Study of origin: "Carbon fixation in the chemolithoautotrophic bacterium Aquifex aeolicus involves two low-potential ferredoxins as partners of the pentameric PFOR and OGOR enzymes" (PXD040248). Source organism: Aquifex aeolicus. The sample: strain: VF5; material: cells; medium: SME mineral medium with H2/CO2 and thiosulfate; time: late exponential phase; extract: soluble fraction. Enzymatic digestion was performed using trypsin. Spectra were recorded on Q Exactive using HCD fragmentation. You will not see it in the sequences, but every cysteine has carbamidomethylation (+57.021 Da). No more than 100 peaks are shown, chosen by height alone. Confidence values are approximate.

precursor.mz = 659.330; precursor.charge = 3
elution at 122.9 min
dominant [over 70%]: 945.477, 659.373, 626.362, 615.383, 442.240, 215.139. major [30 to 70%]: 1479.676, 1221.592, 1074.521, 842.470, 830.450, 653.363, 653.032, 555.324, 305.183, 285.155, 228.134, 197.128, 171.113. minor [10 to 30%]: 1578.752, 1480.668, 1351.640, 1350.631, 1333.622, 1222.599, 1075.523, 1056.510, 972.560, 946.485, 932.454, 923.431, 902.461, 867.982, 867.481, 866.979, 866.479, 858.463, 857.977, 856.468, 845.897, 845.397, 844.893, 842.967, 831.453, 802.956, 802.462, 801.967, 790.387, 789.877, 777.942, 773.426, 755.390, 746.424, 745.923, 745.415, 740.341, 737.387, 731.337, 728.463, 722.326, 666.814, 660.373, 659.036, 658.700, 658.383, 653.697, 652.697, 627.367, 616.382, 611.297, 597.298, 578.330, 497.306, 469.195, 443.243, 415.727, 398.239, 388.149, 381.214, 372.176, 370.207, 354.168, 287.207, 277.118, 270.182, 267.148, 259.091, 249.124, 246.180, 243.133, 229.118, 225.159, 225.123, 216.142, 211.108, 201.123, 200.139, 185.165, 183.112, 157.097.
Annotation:
305.183	y3
442.240	y4
555.324	y5
773.426	y7
830.450	y8
415.727	y8^2+
945.477	y9
1074.521	y10
1221.592	y11
611.297	y11^2+
1479.676	y13
740.341	y13^2+
1578.752	y14
789.877	y14^2+
171.113	b2
270.182	b3
398.239	b4
497.306	b5
755.390	b7
902.461	b8
1350.631	b12
1056.510	y10-18
1333.622	y12-17
666.814	y12-18^2+
731.337	y13-18^2+
844.893	y15-18^2+
845.397	y15-17^2+
923.431	y17-17^2+
381.214	b4-17
737.387	b7-18
157.097	GV internal
200.139	VQ-28 internal
201.123	VE-28 internal
211.108	VE-18 internal
228.134	VQ internal
229.118	VE internal
249.124	EF-28 internal
259.091	EE internal
277.118	EF internal
285.155	GVQ internal
443.243	y4 M+1
831.453	y8 M+1
845.897	y15-17^2+ M+1
946.485	y9 M+1
1075.523	y10 M+1
1222.599	y11 M+1
1351.640	b12 M+1
1480.668	y13 M+1
ID: LGVQVEEFEDGFAIHGTK
Estimated confidence: 99%
Mods: none
Formula: C89H134N22O29
Calculated monoisotopic mass: 1974.9687 Da
Share of listed intensity explained: 51%
Bond coverage: 13 of 17
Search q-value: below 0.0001
Species: Aquifex aeolicus
Measured neutral mass: 1974.968 Da
Order not shown by the fragments: L1-G2, G16-K18